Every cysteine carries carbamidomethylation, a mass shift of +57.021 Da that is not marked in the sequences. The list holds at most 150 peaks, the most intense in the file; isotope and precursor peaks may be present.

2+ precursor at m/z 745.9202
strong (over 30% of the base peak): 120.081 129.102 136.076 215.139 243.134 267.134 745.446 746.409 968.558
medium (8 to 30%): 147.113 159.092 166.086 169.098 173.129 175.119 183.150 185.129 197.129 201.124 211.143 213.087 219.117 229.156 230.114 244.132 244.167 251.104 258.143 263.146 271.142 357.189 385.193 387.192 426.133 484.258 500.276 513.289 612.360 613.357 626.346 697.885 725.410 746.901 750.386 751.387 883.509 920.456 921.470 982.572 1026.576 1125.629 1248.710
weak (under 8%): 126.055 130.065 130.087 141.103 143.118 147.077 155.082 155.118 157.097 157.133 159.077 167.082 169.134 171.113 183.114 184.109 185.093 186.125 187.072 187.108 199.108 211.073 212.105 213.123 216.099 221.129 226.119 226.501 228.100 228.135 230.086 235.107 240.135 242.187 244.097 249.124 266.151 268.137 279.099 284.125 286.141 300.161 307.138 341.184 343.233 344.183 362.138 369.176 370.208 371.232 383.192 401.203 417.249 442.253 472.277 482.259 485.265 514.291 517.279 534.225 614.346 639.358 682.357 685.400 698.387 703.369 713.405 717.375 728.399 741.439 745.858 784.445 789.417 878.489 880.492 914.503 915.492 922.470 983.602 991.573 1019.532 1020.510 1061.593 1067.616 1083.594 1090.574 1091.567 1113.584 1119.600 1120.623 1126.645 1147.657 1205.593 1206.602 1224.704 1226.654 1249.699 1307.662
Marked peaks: immonium F 120.081 | y1 166.086 | a2 215.139 | internal-TGV-H2O 240.135 | b2 243.134 | y2-H2O 249.124 | internal-TGV 258.143 | y2 267.134 | y2 13C 268.137 | b3 344.183 | b7^2 371.232 | b4-H2O 383.192 | internal-PGMV 385.193 | b4 401.203 | a5 472.277 | b5-H2O 482.259 | internal-PGMVV 484.258 | internal-PGMVV 13C 485.265 | b5 500.276 | b7 741.439 | y7 750.386 | y7 13C 751.387 | y8 878.489 | y9 991.573 | b10 1026.576 | b11 1125.629 | y11 1147.657 | b12 1224.704 | y12 1248.710
Peptide call: IETGVLKPGMVVTF, probability 99%
PTMs: none; Chemical formula: C69H115N15O19S; Monoisotopic mass: 1489.8214 Da; Mass error: +3.0 ppm; Intensity explained: 27%; Bonds covered: 10 of 13; Precursor neutral mass: 1489.826 Da; Residues whose order the peaks leave open: I1-E2, P8-M10

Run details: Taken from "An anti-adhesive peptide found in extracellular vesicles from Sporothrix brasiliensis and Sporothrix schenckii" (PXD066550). Derived from Sporothrix sp. EVs lyophilized, bead-lysed in 8 M urea, reduced (DTT), alkylated (iodoacetamide), trypsin-digested, stage-tip desalted; nanoLC C18 90-min gradient on Orbitrap Exploris 480, DDA with HCD. The proteins had been digested by trypsin. Instrument and fragmentation method: Orbitrap Exploris 480, HCD.